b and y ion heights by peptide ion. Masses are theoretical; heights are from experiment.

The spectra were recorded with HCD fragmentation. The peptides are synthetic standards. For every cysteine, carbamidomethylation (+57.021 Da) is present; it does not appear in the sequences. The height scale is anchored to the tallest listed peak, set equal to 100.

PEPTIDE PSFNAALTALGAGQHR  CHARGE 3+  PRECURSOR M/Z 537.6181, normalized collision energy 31
- 175.1190 | 11 <y1>
- 185.0921 | 9 <b2>
- 249.1326 | 4 <y4^2>
- 284.6512 | 6 <y5^2>
- 312.1779 | 4 <y2>
- 313.1619 | 13 <y6^2>
- 332.1605 | 2 <b3>
- 369.7039 | 14 <y7^2>
- 405.2225 | 8 <y8^2>
- 440.2365 | 2 <y3>
- 446.2034 | 4 <b4>
- 455.7463 | 7 <y9^2>
- 497.2579 | 19 <y4>
- 517.2405 | 10 <b5>
- 568.2950 | 20 <y5>
- 583.3254 | 6 <y12^2>
- 588.2776 | 18 <b6>
- 625.3165 | 100 <y6>
- 640.3469 | 7 <y13^2>
- 701.3617 | 8 <b7>
- 713.8811 | 5 <y14^2>
- 738.4006 | 30 <y7>
- 757.3972 | 7 <y15^2>
- 802.4094 | 4 <b8>
- 809.4377 | 17 <y8>
- 873.4465 | 10 <b9>
- 910.4854 | 14 <y9>
- 1023.5694 | 5 <y10>

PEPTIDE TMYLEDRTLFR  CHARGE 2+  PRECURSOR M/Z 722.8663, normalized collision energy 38
- 175.1190 | 100 <y1>
- 233.0954 | 86 <b2>
- 322.1874 | 6 <y2>
- 346.7137 | 86 <y5^2>
- 396.1588 | 30 <b3>
- 404.2272 | 34 <y6^2>
- 435.2714 | 14 <y3>
- 525.2905 | 5 <y8^2>
- 536.3191 | 24 <y4>
- 606.8222 | 16 <y9^2>
- 672.3425 | 6 <y10^2>
- 909.4135 | 5 <b7>
- 1270.6136 | 7 <b10>

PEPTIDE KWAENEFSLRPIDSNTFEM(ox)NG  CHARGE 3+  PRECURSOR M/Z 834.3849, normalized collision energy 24
- 190.0822 | 32 <y2>
- 315.1815 | 2 <b2>
- 337.1176 | 37 <y3>
- 466.1602 | 15 <y4>
- 613.2286 | 4 <y5>
- 631.3198 | 27 <b10^2>
- 736.3882 | 16 <b12^2>
- 758.3468 | 4 <b6>
- 793.9017 | 20 <b13^2>
- 837.4177 | 7 <b14^2>
- 894.4392 | 39 <b15^2>
- 905.4152 | 3 <b7>
- 944.9630 | 73 <b16^2>
- 1018.4973 | 78 <b17^2>
- 1083.0186 | 100 <b18^2>
- 1156.5363 | 49 <b19^2>

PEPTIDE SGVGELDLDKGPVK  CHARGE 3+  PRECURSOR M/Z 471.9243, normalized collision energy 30
- 145.0608 | 15 <b2>
- 147.1128 | 30 <y1>
- 244.1292 | 9 <b3>
- 246.1812 | 2 <y2>
- 378.7343 | 6 <y7^2>
- 400.2554 | 10 <y4>
- 436.2478 | 4 <y8^2>
- 492.7899 | 25 <y9^2>
- 528.3504 | 7 <y5>
- 557.3112 | 14 <y10^2>
- 585.8219 | 100 <y11^2>
- 635.3561 | 23 <y12^2>
- 643.3774 | 11 <y6>
- 663.8668 | 15 <y13^2>
- 756.4614 | 10 <y7>
- 871.4883 | 19 <y8>
- 984.5724 | 9 <y9>
- 1170.6365 | 3 <y11>

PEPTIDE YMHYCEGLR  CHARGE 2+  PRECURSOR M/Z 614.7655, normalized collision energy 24
- 175.1190 | 2 <y1>
- 295.1111 | 4 <b2>
- 345.2245 | 4 <y3>
- 432.1700 | 18 <b3>
- 467.7136 | 100 <y7^2>
- 474.2671 | 2 <y4>
- 533.2339 | 15 <y8^2>
- 595.2333 | 4 <b4>
- 634.2977 | 14 <y5>
- 755.2640 | 1 <b5>
- 797.3610 | 30 <y6>
- 884.3066 | 2 <b6>
- 934.4200 | 19 <y7>
- 941.3281 | 1 <b7>
- 1054.4121 | 1 <b8>
- 1065.4604 | 1 <y8>

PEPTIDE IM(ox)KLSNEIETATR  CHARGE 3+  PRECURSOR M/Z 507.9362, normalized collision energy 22
- 261.1267 | 2 <b2>
- 276.1666 | 3 <y2>
- 345.6927 | 7 <y6^2>
- 347.2037 | 11 <y3>
- 416.7153 | 41 <b7^2>
- 448.2514 | 43 <y4>
- 473.2573 | 50 <b8^2>
- 537.7786 | 18 <b9^2>
- 577.2940 | 100 <y5>
- 588.3025 | 4 <b10^2>
- 631.3409 | 18 <y11^2>
- 690.3781 | 18 <y6>
- 704.8586 | 37 <y12^2>
- 832.4233 | 30 <b7>
- 945.5074 | 4 <b8>

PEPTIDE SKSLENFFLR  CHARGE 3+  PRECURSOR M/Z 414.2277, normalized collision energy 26
- 175.1190 | 23 <y1>
- 216.1343 | 12 <b2>
- 218.1394 | 4 <y3^2>
- 273.1501 | 3 <b5^2>
- 288.2030 | 95 <y2>
- 291.6736 | 5 <y4^2>
- 303.1663 | 4 <b3>
- 330.1716 | 6 <b6^2>
- 416.2504 | 9 <b4>
- 435.2714 | 100 <y3>
- 545.2930 | 11 <b5>
- 582.3398 | 32 <y4>
- 659.3359 | 20 <b6>
- 696.3828 | 18 <y5>
- 806.4043 | 4 <b7>
- 825.4254 | 1 <y6>

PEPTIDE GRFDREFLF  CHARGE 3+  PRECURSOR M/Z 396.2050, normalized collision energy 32
- 166.0863 | 100 <y1>
- 214.1299 | 7 <b2>
- 316.6668 | 30 <b5^2>
- 381.1881 | 100 <b6^2>
- 454.7223 | 84 <b7^2>
- 476.2252 | 16 <b4>
- 511.2643 | 14 <b8^2>
- 908.4373 | 5 <b7>

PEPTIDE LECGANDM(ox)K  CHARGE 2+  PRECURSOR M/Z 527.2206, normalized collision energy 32
- 147.1128 | 9 <y1>
- 243.1339 | 68 <b2>
- 294.1482 | 29 <y2>
- 406.1573 | 52 <y7^2>
- 523.2181 | 14 <y4>
- 594.2552 | 13 <y5>
- 651.2767 | 53 <y6>
- 811.3073 | 100 <y7>
- 940.3499 | 17 <y8>

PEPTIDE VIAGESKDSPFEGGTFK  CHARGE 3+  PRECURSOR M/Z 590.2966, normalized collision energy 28
- 147.1128 | 2 <y1>
- 213.1598 | 30 <b2>
- 284.1969 | 3 <b3>
- 294.1812 | 2 <y2>
- 341.2183 | 1 <b4>
- 343.1976 | 1 <b7^2>
- 395.2289 | 1 <y3>
- 441.7214 | 3 <y8^2>
- 444.2271 | 1 <b9^2>
- 452.2504 | 1 <y4>
- 470.2609 | 1 <b5>
- 485.2375 | 1 <y9^2>
- 492.7535 | 1 <b10^2>
- 509.2718 | 6 <y5>
- 606.7984 | 2 <y11^2>
- 638.3144 | 4 <y6>
- 650.3144 | 8 <y12^2>
- 714.8357 | 2 <y13^2>
- 743.3464 | 18 <y14^2>
- 778.8650 | 100 <y15^2>
- 785.3828 | 2 <y7>
- 800.4149 | 1 <b8>
- 835.4070 | 7 <y16^2>
- 882.4356 | 5 <y8>
- 887.4469 | 1 <b9>
- 969.4677 | 3 <y9>
- 1084.4945 | 4 <y10>
- 1212.5895 | 1 <y11>
- 1299.6216 | 1 <y12>